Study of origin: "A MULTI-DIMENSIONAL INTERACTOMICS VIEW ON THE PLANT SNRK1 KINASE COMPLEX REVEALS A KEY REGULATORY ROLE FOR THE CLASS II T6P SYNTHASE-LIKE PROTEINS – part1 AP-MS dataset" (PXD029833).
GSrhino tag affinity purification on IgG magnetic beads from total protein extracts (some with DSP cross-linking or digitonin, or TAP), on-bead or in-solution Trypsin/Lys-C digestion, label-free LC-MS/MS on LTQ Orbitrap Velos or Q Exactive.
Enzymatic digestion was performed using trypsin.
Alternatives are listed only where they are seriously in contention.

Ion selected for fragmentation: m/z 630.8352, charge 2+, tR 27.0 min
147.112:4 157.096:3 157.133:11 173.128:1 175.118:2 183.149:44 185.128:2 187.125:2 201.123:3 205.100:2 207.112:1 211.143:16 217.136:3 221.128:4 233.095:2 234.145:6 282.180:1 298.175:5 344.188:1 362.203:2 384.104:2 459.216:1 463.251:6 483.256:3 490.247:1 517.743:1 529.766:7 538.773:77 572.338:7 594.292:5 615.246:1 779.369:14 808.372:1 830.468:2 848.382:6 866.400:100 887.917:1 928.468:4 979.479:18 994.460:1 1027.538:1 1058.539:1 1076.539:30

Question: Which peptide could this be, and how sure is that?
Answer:
  AIPISGQMTQSK	99%

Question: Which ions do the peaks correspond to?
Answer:
147.112	y1
157.133	a2
173.128	internal IS-CO
183.149	internal IP-CO
185.128	b2
201.123	internal IS
205.100	internal MT-CO
211.143	internal IP
233.095	internal MT
234.145	y2
282.180	b3
298.175	internal PIS
344.188	y3-H2O
362.203	y3
463.251	y4
483.256	internal PISGQ
490.247	y9²⁺
529.766	y10-H2O²⁺
538.773	y10²⁺
594.292	y5
779.369	y7
848.382	y8-H2O
866.400	y8
979.479	y9
1058.539	y10-H2O
1076.539	y10

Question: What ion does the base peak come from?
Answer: The signal at m/z 866.400 corresponds to y8, namely the last 8 residues (SGQMTQSK), charge 1+.

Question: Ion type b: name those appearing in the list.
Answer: b2 and b3.

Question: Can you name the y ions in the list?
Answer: y1, y2, y3, y4, y5, y7, y8, y9 and y10.

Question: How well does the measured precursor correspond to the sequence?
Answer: The calculated value is m/z 630.8345, and the resulting error is +1.2 ppm.